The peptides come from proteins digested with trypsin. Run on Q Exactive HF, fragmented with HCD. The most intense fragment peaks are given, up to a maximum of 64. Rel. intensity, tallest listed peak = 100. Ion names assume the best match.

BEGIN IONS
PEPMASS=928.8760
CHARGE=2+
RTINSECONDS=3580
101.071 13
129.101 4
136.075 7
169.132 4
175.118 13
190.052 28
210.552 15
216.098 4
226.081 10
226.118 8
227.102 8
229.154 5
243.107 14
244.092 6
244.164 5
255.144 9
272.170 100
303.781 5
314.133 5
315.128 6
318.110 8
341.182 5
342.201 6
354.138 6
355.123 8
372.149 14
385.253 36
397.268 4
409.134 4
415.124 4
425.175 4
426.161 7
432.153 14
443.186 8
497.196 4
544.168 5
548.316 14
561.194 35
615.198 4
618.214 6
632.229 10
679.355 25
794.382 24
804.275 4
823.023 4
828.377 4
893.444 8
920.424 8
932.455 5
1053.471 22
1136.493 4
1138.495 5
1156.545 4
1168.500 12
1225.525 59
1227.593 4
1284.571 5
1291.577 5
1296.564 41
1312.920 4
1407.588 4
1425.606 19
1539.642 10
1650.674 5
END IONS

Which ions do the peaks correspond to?
m/z 272.170: y2
m/z 1225.525: y10
m/z 1296.564: y11
m/z 385.253: y3
m/z 561.194: b4
m/z 190.052: b1
m/z 679.355: y5
m/z 794.382: y6
m/z 1053.471: y8
m/z 1425.606: y12
m/z 243.107: int QN
m/z 548.316: y4
m/z 432.153: b3
m/z 372.149: int QNE
m/z 101.071: immonium Q
m/z 175.118: y1
m/z 1168.500: y9
m/z 1539.642: y13
m/z 632.229: b5
m/z 226.081: int NE-H2O
m/z 255.144: y2-NH3
m/z 443.186: int QNEA
m/z 318.110: b2
m/z 893.444: y7
m/z 136.075: immonium Y
m/z 354.138: int QNE-H2O
m/z 315.128: int NEA
m/z 244.092: int NE
m/z 1650.674: y14-NH3
m/z 544.168: b4-NH3
m/z 804.275: b7
m/z 497.196: b4-CH4SO
m/z 1407.588: y12-H2O
m/z 615.198: b5-NH3
m/z 415.124: b3-NH3
m/z 216.098: int NE-CO

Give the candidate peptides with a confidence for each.
[Acetyl]-M[Oxidation]QNEAGDC[Carbamidomethyl]VDMYIPR
How sure: 0.90
Other possibilities: none

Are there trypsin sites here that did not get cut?
None present.

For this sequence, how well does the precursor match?
By calculation the m/z is 928.8842, which means an error of -8.9 ppm.